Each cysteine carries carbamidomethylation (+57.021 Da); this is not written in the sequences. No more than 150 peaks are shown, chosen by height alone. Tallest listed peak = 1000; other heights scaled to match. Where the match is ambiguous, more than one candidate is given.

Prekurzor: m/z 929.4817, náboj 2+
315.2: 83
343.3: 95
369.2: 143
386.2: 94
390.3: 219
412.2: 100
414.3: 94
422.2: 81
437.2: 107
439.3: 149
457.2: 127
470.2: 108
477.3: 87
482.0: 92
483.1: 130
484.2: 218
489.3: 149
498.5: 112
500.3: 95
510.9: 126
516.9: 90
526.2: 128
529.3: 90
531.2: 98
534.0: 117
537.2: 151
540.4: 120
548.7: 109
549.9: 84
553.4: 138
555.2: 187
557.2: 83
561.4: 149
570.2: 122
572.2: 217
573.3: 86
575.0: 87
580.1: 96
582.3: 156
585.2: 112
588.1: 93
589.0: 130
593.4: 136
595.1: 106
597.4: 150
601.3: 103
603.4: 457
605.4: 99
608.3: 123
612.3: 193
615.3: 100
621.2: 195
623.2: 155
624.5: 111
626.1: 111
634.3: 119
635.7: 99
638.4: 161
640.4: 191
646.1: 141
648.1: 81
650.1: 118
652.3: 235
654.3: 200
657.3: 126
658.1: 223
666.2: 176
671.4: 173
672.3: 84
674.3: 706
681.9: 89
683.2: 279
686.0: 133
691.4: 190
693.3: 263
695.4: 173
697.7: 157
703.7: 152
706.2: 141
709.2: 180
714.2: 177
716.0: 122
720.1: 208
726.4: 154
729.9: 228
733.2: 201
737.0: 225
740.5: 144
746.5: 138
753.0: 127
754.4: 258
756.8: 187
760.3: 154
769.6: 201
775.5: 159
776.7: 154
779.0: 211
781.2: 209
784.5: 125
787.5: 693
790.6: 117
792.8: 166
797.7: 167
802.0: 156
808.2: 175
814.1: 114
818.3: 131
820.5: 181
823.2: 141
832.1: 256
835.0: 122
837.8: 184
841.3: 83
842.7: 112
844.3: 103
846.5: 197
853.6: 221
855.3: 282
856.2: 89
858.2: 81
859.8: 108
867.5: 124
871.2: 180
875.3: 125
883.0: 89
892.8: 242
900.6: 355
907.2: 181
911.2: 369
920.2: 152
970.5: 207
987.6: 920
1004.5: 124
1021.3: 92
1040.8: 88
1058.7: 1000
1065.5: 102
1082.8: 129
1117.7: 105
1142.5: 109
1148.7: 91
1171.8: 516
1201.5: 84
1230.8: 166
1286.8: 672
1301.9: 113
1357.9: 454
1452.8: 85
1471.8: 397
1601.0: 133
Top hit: GTVENADLASLLANVGDAK (prob. 99%)
Modified residues: none
Error: +0.5 ppm
Intensity explained: 26%
Observed mass: 1856.949 Da
Annotation: 315.2 = y3-H2O; 369.2 = b4-H2O; 390.3 = y4; 489.3 = y5; 603.4 = y6; 674.3 = y7; 787.5 = y8; 900.6 = y9; 987.6 = y10; 1058.7 = y11; 1171.8 = y12; 1286.8 = y13; 1357.9 = y14; 1471.8 = y15; 1601.0 = y16

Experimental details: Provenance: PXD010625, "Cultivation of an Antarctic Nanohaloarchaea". Recorded for this sample: run type: fraction series; organism: Candidatus Nanohaloarchaeum antarcticus with Halorubrum lacusprofundi (enrichment co-culture); material: cells (whole cell protein extract); extract: SDS-PAGE gel slice, in-gel trypsin digest; fraction: gel slice 175-315 kDa. Cleavage enzyme: trypsin. These spectra were measured on Orbitrap Fusion Lumos. Fragments were measured at unit resolution, so match them within 0.5 m/z.